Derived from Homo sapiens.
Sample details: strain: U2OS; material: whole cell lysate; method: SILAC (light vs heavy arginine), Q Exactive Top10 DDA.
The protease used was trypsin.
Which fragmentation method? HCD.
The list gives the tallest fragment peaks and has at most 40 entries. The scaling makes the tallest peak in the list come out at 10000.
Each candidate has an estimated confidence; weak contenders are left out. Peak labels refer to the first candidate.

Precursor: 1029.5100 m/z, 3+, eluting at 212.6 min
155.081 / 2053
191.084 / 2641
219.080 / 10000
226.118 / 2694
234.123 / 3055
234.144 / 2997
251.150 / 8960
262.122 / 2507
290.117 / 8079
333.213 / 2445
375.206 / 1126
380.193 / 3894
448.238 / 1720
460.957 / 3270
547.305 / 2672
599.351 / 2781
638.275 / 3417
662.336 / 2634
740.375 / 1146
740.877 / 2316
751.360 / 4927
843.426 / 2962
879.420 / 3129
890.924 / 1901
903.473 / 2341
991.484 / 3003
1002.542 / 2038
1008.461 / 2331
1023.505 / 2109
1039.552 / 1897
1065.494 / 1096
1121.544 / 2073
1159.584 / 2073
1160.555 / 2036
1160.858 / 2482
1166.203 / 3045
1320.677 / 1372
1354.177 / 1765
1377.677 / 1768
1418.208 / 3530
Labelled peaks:
y2 +SK 234.144
y3 +V 333.213
y4 +D 448.238
y5 +V 547.305
y6 +D 662.336
y8 +QI 903.473
y9 +V 1002.542
y18^2+ 1039.552
y24^2+ 1418.208
y25^3+ +H 991.484
b2 +LH 251.150
b3 +E 380.193
b5 +EE 638.275
b6 +I 751.360
b7 +Q 879.420
b8 +E 1008.461
b9 +L 1121.544
y20-NH3^2+ 1159.584
prec-NH3^3+ 1023.505
Suggested sequence: LHEEEIQELQAQIQEQHVQIDVDVSK at M+1 [possible, 40%] / LHEEEIQELQAQ[Deamidated]IQEQHVQIDVDVSK [unlikely, 15%] / LHEEEIQELQAQIQEQ[Deamidated]HVQIDVDVSK [unlikely, 15%] / LHEEEIQELQAQIQ[Deamidated]EQHVQIDVDVSK [unlikely, 10%]
Measured neutral mass: 3085.508 Da (M+1 peak)